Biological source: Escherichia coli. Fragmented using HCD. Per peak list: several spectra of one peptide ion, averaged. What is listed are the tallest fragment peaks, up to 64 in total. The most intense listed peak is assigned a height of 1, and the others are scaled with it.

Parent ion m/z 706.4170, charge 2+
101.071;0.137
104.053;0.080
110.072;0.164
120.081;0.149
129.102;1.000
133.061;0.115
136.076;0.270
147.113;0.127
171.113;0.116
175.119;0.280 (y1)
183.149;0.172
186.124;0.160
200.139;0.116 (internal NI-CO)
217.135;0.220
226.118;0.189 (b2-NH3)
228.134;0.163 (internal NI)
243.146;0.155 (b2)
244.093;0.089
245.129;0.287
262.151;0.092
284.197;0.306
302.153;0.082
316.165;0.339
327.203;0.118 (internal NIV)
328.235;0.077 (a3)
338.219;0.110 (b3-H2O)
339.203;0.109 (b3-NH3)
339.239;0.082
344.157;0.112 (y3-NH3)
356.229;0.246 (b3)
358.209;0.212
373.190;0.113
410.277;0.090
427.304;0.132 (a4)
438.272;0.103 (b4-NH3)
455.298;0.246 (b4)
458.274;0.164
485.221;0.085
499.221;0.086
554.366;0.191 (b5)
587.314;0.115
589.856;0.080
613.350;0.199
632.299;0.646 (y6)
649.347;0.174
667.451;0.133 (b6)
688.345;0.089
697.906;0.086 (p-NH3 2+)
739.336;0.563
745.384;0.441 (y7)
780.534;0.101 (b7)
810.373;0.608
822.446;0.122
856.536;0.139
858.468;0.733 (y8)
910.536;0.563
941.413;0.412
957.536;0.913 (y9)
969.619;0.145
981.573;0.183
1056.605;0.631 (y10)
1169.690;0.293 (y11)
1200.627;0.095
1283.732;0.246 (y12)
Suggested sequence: KNIVVILPSSGER
Match confidence: high, 99%
PTMs: none
Calculated monoisotopic mass: 1410.8195 Da
Bond coverage: 8 of 12
Organism: Escherichia coli
Order not fixed by the main ion series: P8-E12